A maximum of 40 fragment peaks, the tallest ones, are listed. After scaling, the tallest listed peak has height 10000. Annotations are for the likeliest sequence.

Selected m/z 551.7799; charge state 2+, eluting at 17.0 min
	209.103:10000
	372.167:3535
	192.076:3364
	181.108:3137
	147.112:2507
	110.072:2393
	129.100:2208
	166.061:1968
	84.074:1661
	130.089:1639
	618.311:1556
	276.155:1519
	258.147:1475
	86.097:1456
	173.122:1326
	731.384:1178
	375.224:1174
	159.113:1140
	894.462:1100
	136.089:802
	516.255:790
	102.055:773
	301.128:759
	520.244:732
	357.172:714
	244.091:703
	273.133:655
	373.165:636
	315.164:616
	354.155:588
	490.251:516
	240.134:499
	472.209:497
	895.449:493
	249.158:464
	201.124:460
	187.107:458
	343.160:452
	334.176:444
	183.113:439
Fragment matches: 147.112 [y1]; 276.155 [y2]; 375.224 [y3]; 490.251 [y4]; 618.311 [y6]; 731.384 [y7]; 894.462 [y8]; 516.255 [y9²⁺]; 209.103 [b2]; 372.167 [b3]; 130.089 [y1-NH3]; 258.147 [y2-H2O]; 354.155 [b3-H2O]; 181.108 [a2]; 244.091 [int GAD]; 273.133 [int HY-CO]; 301.128 [int HY]; 334.176 [int YLG]; 343.160 [int GADV]; 86.097 [immonium L/I]; 102.055 [immonium E]; 110.072 [immonium H]
Peptide call: AHYLGADVEK
Assignment confidence: 99%
Modifications: none
Calculated mass: 1101.5455 Da
Explained intensity: 67%
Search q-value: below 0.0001
Organism: Streptococcus pneumoniae
Measured neutral mass: 1101.545 Da
Order not fixed by the main ion series: G5-A6

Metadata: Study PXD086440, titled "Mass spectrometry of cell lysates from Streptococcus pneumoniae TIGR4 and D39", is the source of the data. The study covers Streptococcus pneumoniae TIGR4 and Streptococcus pneumoniae D39. Digestion enzyme: trypsin. Source instrument: Q Exactive HF.